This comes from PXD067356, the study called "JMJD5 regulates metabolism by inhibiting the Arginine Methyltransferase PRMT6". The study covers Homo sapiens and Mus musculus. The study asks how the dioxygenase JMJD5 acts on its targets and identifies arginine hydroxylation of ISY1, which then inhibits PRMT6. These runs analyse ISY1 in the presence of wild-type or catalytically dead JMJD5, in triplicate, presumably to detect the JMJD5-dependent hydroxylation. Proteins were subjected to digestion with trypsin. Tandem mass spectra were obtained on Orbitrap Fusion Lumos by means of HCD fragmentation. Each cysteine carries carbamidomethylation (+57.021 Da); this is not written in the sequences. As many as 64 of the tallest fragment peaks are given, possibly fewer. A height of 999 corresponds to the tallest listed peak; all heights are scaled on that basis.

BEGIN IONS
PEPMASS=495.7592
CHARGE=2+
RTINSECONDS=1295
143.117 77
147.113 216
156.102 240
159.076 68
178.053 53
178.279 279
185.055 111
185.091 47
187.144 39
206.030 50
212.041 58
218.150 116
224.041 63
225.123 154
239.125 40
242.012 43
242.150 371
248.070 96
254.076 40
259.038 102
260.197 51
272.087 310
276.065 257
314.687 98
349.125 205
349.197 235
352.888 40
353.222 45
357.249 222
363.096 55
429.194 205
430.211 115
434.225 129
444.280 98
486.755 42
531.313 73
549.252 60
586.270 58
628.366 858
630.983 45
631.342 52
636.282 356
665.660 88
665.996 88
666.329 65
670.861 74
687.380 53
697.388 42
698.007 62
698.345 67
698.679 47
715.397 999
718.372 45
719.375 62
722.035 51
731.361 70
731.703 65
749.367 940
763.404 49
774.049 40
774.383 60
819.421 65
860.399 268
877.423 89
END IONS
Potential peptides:
1) IQLSDSEAK (0.99)
Mods: none; Intensity explained: 32%; Bond coverage: 7 of 8; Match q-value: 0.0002; From protein: Fanconi-associated nuclease 1 (FAN1, Q9Y2M0); Location: 314-322; Measured neutral mass: 989.504 Da; Residues whose order the peaks leave open: S6-E7
Marked peaks:
147.113  y_1
218.150  y_2
225.123  b_2-NH3
242.150  b_2
430.211  y_8-H2O++
434.225  y_4
486.755  p-H2O++
549.252  y_5
636.282  y_6
731.361  y_7-H2O
749.367  y_7
860.399  y_8-NH3
877.423  y_8